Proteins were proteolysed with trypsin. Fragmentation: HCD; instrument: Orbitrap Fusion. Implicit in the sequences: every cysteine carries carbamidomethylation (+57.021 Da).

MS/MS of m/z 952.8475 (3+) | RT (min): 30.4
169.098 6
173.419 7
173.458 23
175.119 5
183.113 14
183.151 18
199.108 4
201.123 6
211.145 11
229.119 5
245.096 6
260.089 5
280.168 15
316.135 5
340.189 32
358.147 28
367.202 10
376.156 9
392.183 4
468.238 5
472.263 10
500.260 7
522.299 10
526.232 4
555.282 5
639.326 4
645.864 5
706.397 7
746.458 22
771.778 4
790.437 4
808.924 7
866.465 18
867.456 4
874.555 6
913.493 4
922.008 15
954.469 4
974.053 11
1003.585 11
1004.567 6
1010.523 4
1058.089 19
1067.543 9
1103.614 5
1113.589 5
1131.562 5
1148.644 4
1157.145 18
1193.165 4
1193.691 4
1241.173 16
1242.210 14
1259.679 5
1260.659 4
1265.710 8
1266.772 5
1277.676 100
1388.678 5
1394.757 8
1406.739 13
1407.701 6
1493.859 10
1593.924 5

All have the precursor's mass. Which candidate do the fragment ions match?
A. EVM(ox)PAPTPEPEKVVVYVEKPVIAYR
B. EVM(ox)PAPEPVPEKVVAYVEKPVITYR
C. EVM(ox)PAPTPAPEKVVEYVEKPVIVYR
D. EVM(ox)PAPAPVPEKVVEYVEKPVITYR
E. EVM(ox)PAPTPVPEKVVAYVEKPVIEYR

C, peptide EVM(ox)PAPTPAPEKVVEYVEKPVIVYR.

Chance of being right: 0.99
Matched peaks: y1+ at 175.119, y6+ at 746.458, y7+ at 874.555, y8+ at 1003.585, y10+ at 1265.710, y11+ at 1394.757, y12+ at 1493.859, y16++ at 974.053, y18++ at 1058.089, y20++ at 1157.145, y22++ at 1241.173, b2+ at 229.119, b3+ at 376.156, y20-NH3++ at 1148.644, b3-H2O+ at 358.147, b5-H2O+ at 526.232, a2+ at 201.123, M(ox)PA internal at 316.135, VEY internal at 392.183